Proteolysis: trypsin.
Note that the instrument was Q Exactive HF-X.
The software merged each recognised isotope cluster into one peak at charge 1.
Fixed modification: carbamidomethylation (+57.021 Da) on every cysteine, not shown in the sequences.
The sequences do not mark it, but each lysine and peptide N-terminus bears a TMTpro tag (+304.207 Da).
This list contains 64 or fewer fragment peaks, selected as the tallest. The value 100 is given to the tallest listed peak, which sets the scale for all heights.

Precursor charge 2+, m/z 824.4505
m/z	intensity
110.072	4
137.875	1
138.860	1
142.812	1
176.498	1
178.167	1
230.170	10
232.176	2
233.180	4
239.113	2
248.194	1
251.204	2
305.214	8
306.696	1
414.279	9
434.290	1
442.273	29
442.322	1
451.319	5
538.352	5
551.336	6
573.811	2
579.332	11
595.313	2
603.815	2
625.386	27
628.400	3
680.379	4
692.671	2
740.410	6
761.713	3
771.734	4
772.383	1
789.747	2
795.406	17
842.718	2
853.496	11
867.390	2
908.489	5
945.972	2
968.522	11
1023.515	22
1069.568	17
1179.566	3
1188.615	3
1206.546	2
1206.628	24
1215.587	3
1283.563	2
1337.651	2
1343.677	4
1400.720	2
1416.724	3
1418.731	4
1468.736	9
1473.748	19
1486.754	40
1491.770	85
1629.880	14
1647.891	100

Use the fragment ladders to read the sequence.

For the precursor at m/z 824.4505 in charge state 2+, the neutral mass is 1646.886 Da.

In the y series, reading runs from the C-terminus and begins at water plus a proton (19.018):
y1 451.319: +432.301 = K(+304.21)
y2 538.352: +87.033 = S
y3 625.386: +87.034 = S
y4 740.410: +115.024 = D
y5 853.496: +113.086 = L/I
y6 968.522: +115.026 = D
y7 1069.568: +101.046 = T
y8 1206.628: +137.060 = H
Mass difference, last y ion to MH+: 441.27 = H with the terminal +304.21

Reading the b ions from the N-terminus, with a proton (1.007) as the start:
b1 442.273: +441.266 = H with the terminal +304.21
b2 579.332: +137.059 = H
b3 680.379: +101.047 = T
b4 795.406: +115.027 = D
b5 908.489: +113.083 = L/I
b6 1023.515: +115.026 = D
What remains between the final b ion and the whole peptide (MH+, less water)? 606.37 = residues not identified by this step

matched_peptide = HHTDLDSSK; calculated_mass = 1646.887 Da. Note that the steps do not separate L from I.

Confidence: 99%
Annotation: {"p": 1647.89, "b1": 442.27, "y3": 625.39, "y8": 1206.63, "b6": 1023.52, "y7": 1069.57, "b4": 795.41, "b2": 579.33, "y6": 968.52, "y5": 853.50, "a1": 414.28, "tag ion": 305.21, "y4": 740.41, "a2": 551.34, "y1": 451.32, "y2": 538.35, "b5": 908.49, "b3": 680.38, "imm(H)": 110.07, "b8-H2O": 1179.57, "y8-H2O": 1188.62, "y8²⁺": 603.82, "y1-NH3": 434.29}